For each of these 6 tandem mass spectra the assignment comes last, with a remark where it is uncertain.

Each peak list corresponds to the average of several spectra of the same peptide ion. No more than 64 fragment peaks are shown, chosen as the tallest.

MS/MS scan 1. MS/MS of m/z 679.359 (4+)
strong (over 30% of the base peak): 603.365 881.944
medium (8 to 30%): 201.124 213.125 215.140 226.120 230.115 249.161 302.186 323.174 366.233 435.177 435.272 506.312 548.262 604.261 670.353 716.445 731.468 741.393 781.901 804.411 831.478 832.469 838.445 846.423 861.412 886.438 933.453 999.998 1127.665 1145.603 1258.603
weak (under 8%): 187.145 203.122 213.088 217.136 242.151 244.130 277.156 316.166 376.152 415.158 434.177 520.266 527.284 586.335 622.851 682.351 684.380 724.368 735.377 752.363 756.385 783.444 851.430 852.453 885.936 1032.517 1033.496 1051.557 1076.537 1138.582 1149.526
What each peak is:
| m/z | ion |
|---|---|
| 435.272 | y3 |
| 506.312 | y4 |
| 603.365 | y5 |
| 302.186 | y5^2 |
| 716.445 | y6 |
| 831.478 | y7 |
| 670.353 | b6 |
| 741.393 | b7 |
| 838.445 | b8 |
| 1138.582 | b11 |
| 804.411 | b15^2 |
| 885.936 | b16^2 |
| 999.998 | b18^2 |
| 586.335 | y5-NH3 |
| 724.368 | b7-NH3 |
| 213.088 | internal PD |
| 226.120 | internal PQ |
| 230.115 | internal QT |
| 249.161 | internal YL-CO |
| 277.156 | internal YL |
| 316.166 | internal PAF |
| 376.152 | internal PDY |
| 415.158 | internal NDNA |
| 604.261 | internal PDYLD |
| 832.469 | y7 iso1 |
| 886.438 | b16^2 iso1 |
Best candidate: KVVNDNAPQTAKEPDYLDIPAFLR - 0.90
Modifications: none; Protein: Cell division protein FtsZ (ftsZ, P0A9A6)

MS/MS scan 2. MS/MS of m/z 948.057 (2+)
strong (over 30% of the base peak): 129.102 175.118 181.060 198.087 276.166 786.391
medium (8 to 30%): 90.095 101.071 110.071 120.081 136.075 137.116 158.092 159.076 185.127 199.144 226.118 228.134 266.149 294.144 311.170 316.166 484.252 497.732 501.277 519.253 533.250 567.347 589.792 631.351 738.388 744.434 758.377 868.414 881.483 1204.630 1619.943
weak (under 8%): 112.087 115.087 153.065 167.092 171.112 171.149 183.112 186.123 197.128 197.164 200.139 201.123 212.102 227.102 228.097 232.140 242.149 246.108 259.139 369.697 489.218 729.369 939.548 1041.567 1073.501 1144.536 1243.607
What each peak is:
| m/z | ion |
|---|---|
| 175.118 | y1 |
| 276.166 | y2 |
| 758.377 | y7 |
| 1619.943 | b15 |
| 158.092 | y1-NH3 |
| 259.139 | y2-NH3 |
| 744.434 | b14-NH3^2 |
| 939.548 | precursor-NH3^2 |
| 112.087 | immonium R-NH3 |
Best candidate: KLLGETLLRLPGVNDTR - 0.60

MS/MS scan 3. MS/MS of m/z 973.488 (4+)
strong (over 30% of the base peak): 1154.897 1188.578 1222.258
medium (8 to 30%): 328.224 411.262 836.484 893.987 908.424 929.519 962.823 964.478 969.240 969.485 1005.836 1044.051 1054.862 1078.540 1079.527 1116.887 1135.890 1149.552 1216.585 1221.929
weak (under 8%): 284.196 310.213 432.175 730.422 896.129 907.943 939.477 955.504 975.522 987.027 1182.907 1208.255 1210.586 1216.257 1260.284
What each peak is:
| m/z | ion |
|---|---|
| 975.522 | y9 |
| 836.484 | y15^2 |
| 893.987 | y16^2 |
| 929.519 | y17^2 |
| 987.027 | y18^2 |
| 1044.051 | y19^2 |
| 896.129 | y23^3 |
| 962.823 | y25^3 |
| 1005.836 | y26^3 |
| 1054.862 | y27^3 |
| 1078.540 | y28^3 |
| 1116.887 | y29^3 |
| 1135.890 | y30^3 |
| 1154.897 | y31^3 |
| 1188.578 | y32^3 |
| 1222.258 | y33^3 |
| 328.224 | b3 |
| 310.213 | b3-H2O |
| 411.262 | b4-H2O |
| 969.240 | precursor-NH3^4 |
| 969.485 | precursor-NH3^4 iso1 |
Best candidate: LITTGGDAFEAEREQWNDAN(+0.98)NVLTLRPGVVVGYER - 0.85; alternatively LITTGGDAFEAEREQWNDANN(+0.98)VLTLRPGVVVGYER - 0.05
Modifications: deamidation on N20

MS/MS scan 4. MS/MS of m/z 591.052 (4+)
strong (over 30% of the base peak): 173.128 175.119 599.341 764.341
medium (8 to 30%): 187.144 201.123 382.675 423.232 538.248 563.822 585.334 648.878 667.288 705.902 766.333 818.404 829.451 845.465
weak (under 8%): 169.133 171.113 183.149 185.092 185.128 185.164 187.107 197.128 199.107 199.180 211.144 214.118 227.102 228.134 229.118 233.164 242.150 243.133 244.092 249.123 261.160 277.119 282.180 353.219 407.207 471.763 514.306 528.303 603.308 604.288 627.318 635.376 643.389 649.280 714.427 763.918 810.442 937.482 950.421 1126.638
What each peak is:
| m/z | ion |
|---|---|
| 175.119 | y1 |
| 407.207 | y3 |
| 538.248 | y4 |
| 667.288 | y5 |
| 764.341 | y6 |
| 382.675 | y6^2 |
| 950.421 | y7 |
| 845.465 | b7 |
| 423.232 | b7^2 |
| 471.763 | b8^2 |
| 528.303 | b9^2 |
| 1126.638 | b10 |
| 563.822 | b10^2 |
| 599.341 | b11^2 |
| 648.878 | b12^2 |
| 649.280 | y5-H2O |
| 171.113 | internal AV |
| 183.149 | internal PI-CO |
| 185.128 | internal IA |
| 199.107 | internal PE-CO |
| 211.144 | internal PI |
| 227.102 | internal PE |
| 242.150 | internal AAV |
| 282.180 | internal PIA |
| 353.219 | internal PIAA |
Best candidate: KITIHHDPIAAVN(+0.98)WPEMTMR - 0.99
Modifications: deamidation on N13; Protein: Cation efflux system protein CusF (cusF, P77214)

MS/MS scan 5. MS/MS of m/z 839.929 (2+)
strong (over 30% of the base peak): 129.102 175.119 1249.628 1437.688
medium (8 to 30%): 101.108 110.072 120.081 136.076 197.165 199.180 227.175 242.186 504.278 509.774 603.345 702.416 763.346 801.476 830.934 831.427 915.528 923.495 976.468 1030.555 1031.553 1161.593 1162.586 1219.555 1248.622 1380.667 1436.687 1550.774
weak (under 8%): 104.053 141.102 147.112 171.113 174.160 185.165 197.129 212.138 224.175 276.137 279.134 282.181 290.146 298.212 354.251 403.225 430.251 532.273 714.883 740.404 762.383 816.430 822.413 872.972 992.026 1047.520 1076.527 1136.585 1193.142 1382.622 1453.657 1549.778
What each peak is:
| m/z | ion |
|---|---|
| 175.119 | y1 |
| 290.146 | y2 |
| 403.225 | y3 |
| 504.278 | y4 |
| 603.345 | y5 |
| 702.416 | y6 |
| 801.476 | y7 |
| 1031.553 | y9 |
| 1162.586 | y10 |
| 1249.628 | y11 |
| 1380.667 | y12 |
| 1437.688 | y13 |
| 1550.774 | y14 |
| 242.186 | b2 |
| 430.251 | b4 |
| 763.346 | b7 |
| 1076.527 | b10 |
| 224.175 | b2-H2O |
| 282.181 | b3-NH3 |
| 101.108 | a1 |
| 830.934 | precursor-H2O^2 |
| 831.427 | precursor-NH3^2 |
| 171.113 | internal LG |
| 298.212 | internal VVV |
| 104.053 | immonium M |
Best candidate: KLGMSMDN(+0.98)VVVTLDR - 0.99
Modifications: deamidation on N8; Protein: Beta-ketoacyl-[acyl-carrier-protein] synthase III (fabH, P0A6R0)

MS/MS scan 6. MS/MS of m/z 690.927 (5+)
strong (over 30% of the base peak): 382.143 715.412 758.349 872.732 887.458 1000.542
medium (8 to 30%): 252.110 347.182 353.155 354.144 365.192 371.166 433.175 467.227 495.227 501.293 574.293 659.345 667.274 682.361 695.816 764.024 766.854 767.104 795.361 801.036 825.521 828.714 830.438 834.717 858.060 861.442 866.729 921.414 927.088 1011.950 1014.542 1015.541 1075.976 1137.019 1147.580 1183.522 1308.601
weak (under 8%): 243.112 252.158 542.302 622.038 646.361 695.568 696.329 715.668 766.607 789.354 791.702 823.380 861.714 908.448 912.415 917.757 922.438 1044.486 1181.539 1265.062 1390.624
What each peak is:
| m/z | ion |
|---|---|
| 501.293 | b4 |
| 922.438 | b15^2 |
| 696.329 | b18^3 |
| 1137.019 | b20^2 |
| 758.349 | b20^3 |
| 801.036 | b21^3 |
| 834.717 | b22^3 |
| 1308.601 | b23^2 |
| 872.732 | b23^3 |
| 927.088 | b24^3 |
Best candidate: LHHIMLDIHHAC(+57.02)VEHGGEGEQTNYVQGANIA - 0.90
Modifications: carbamidomethylation on C12; Protein: NADP-specific glutamate dehydrogenase (gdhA, P00370)

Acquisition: The sample comes from Escherichia coli. The technique used to fragment the peptides was HCD.